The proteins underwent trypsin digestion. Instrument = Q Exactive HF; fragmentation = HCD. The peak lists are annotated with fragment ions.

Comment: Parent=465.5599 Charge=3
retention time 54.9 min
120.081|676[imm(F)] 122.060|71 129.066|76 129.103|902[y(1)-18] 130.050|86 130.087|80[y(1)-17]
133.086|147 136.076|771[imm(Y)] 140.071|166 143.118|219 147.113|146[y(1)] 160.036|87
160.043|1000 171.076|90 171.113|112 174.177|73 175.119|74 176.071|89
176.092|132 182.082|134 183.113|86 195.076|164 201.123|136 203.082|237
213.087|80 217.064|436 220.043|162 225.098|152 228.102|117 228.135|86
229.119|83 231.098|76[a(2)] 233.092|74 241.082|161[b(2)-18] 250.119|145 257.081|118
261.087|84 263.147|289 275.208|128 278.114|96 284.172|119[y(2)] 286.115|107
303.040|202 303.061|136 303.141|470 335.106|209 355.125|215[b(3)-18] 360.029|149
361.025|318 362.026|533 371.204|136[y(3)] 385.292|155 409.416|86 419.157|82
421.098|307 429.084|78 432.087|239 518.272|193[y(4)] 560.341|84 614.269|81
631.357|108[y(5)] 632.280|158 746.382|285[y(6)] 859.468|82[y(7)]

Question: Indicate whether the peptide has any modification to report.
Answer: The answer is no.

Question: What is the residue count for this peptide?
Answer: It contains 11 residues.

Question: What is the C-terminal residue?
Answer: Lysine (K).

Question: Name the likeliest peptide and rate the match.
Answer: EENYLDLFSHK [99%]

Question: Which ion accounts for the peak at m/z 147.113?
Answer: Identity of m/z 147.113: y(1) - the last residue (K), charge 1+.

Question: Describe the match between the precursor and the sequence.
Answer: Error +4.6 ppm vs. calculated m/z 465.5577.

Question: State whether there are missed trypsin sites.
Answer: Zero missed sites.